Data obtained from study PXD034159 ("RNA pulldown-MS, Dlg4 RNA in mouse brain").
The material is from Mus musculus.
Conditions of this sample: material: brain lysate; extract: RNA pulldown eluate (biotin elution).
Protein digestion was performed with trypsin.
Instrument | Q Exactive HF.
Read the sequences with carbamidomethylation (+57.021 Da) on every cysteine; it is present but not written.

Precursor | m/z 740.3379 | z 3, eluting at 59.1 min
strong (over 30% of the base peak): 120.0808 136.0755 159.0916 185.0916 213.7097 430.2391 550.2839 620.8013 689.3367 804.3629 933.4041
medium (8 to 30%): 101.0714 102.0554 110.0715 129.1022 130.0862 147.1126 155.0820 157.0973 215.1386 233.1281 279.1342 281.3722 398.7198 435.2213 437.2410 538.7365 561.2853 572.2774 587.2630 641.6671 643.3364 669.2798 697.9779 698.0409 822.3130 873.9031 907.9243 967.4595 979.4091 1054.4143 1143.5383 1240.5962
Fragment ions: E immonium 102.0554, Y immonium 136.0755, a2 157.0973, W immonium 159.0916, b2 185.0916, y4 430.2391, internal PPLE 437.2410, b9^2 538.7365, y5 561.2853, y11^2 572.2774, b10^2 587.2630, y12^2 620.8013, y7 689.3367, y8 804.3629, y9 933.4041, b8 979.4091, y11 1143.5383, y12 1240.5962
Best candidate: SPWSN(+0.98)KYDPPLEDGAMPSAR (80%)